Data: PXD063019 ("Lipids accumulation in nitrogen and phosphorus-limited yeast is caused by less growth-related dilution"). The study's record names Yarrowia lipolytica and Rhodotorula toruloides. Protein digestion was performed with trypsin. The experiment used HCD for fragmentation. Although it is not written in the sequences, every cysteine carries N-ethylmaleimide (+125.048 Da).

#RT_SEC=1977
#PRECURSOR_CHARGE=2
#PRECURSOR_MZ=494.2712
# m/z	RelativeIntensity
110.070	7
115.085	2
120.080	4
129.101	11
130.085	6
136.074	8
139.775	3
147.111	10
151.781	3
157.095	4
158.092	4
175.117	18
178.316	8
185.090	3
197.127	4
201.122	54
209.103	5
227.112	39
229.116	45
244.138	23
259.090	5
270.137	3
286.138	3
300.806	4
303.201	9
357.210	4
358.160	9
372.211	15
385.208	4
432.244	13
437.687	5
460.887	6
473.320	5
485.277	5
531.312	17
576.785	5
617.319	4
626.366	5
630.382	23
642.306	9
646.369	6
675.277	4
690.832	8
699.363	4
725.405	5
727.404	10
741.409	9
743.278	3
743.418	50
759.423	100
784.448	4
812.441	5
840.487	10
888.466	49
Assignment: VEEVVEGVK
Confidence: confident
Modifications: none | Monoisotopic mass: 986.5284 Da | Share of listed intensity explained: 55% | Neutral mass: 986.528 Da | Order taken from the database: G7-V8
Peaks accounted for: 129.10 = y1-H2O | 130.09 = y1-NH3 | 147.11 = y1 | 157.10 = int GV | 201.12 = a2 | 229.12 = b2 | 259.09 = int EE | 286.14 = int VEG | 303.20 = y3 | 358.16 = b3 | 385.21 = int VVEG | 432.24 = y4 | 531.31 = y5 | 630.38 = y6 | 741.41 = y7-H2O | 759.42 = y7 | 888.47 = y8